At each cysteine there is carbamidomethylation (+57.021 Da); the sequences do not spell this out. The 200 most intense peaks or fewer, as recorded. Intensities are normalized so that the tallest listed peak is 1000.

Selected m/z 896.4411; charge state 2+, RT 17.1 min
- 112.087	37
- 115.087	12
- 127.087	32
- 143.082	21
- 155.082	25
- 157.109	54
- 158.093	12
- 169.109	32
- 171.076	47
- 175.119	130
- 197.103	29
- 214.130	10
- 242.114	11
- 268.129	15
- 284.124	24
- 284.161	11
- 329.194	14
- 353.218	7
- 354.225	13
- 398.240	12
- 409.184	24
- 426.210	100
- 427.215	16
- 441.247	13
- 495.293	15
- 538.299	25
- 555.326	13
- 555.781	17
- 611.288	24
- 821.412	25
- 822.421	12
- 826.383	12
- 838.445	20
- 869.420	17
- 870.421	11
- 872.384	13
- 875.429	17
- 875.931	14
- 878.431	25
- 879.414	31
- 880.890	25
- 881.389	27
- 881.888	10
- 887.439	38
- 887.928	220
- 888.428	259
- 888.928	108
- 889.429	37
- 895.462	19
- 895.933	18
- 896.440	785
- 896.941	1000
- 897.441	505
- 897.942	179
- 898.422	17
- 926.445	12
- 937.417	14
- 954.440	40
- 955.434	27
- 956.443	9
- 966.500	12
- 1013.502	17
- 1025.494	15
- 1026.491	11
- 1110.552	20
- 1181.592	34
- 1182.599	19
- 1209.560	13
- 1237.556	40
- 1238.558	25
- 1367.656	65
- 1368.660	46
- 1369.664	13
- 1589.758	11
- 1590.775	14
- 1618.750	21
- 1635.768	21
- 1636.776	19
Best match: RGPNGEAGSAGP[Oxidation]P[Oxidation]GPP[Oxidation]GLR - favoured, 75%
Measured neutral mass: 1790.868 Da
Fragment ions:
175.119: y_1
555.326: y_5
838.445: y_8
966.500: y_10
1110.552: y_12
555.781: y_12++
1181.592: y_13
1367.656: y_15
1635.768: y_18
214.130: b_2
611.288: b_6
826.383: b_9
954.440: b_11
1237.556: b_14
157.109: y_1-H2O
158.093: y_1-NH3
441.247: y_4-NH3
538.299: y_5-NH3
821.412: y_8-NH3
878.431: y_9-NH3
1618.750: y_18-NH3
197.103: b_2-NH3
879.414: b_10-H2O
937.417: b_11-NH3
926.445: a_11
1209.560: a_14
887.439: precursor-H2O++
887.928: precursor-NH3++
896.440: precursor++
127.087: internal GP-CO
143.082: internal GP[Oxidation]-CO
155.082: internal GP
171.076: internal GP[Oxidation]
242.114: internal AGP[Oxidation]
268.129: internal P[Oxidation]GP
284.124: internal GP[Oxidation]P[Oxidation]
284.161: internal P[Oxidation]GL
112.087: R-NH3 immonium
822.421: y_8-NH3 M+1
888.428: precursor-NH3++ M+1
888.928: precursor-NH3++ M+2
889.429: precursor-NH3++ M+3
896.941: precursor++ M+1
897.441: precursor++ M+2
897.942: precursor++ M+3
1182.599: y_13 M+1
1238.558: b_14 M+1
1368.660: y_15 M+1
1369.664: y_15 M+2
1636.776: y_18 M+1

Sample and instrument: The sample was prepared from Homo sapiens. Sample conditions: material: Achilles tendon; extract: fascicle (laser capture). Proteins were cut into peptides with trypsin. The instrument used was Q Exactive.